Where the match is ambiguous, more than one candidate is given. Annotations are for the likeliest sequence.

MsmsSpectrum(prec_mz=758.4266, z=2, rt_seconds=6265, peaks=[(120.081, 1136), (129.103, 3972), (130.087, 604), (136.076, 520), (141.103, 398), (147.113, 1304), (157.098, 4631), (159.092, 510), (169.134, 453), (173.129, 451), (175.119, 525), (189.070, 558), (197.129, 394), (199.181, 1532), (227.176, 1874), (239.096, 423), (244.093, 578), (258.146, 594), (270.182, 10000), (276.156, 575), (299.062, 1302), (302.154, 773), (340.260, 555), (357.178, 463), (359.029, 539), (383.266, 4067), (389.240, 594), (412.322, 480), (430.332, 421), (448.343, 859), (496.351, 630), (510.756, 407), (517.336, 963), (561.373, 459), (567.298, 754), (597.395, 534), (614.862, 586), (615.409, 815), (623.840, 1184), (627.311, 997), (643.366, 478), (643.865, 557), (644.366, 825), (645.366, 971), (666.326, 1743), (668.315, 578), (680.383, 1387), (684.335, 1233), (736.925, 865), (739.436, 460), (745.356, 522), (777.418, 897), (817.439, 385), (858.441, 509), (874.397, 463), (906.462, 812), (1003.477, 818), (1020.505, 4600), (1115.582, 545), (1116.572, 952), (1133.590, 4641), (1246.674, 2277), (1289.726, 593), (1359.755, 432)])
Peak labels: 147.113 = y1 +K | 276.156 = y2 +E | 389.240 = y3 +L | 517.336 = y4 +K | 777.418 = y6 +ME | 906.462 = y7 +E | 1020.505 = y8 +N | 510.756 = y8^2+ | 1133.590 = y9 +L | 567.298 = y9^2+ | 1246.674 = y10 +L | 623.840 = y10^2+ | 1359.755 = y11 +L | 680.383 = y11^2+ | 157.098 = b1 +(+43.01)-I | 270.182 = b2 +L | 383.266 = b3 +L | 496.351 = b4 +L | 739.436 = b6 +NE | 130.087 = y1-NH3 | 258.146 = y2-H2O | 1003.477 = y8-NH3 | 1115.582 = y9-H2O | 1116.572 = y9-NH3 | 129.103 = a1 | 199.181 = int(LL-CO) | 227.176 = int(LL) | 244.093 = int(NE) | 340.260 = int(LLL) | 357.178 = int(LNE)
Best candidate: (+43.01)-ILLLNEMEKLEK 99%
Modifications: carbamylation on the N-terminus
Monoisotopic mass: 1514.8378 Da
Precursor error: +0.5 ppm
Share of listed intensity explained: 70%
Observed mass: 1514.839 Da

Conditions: The sample was prepared from Homo sapiens. Conditions of this sample: material: kidney tissue; method: LC-MS/MS, Q Exactive HF. The enzyme used for digestion was trypsin. Fragmentation method: HCD.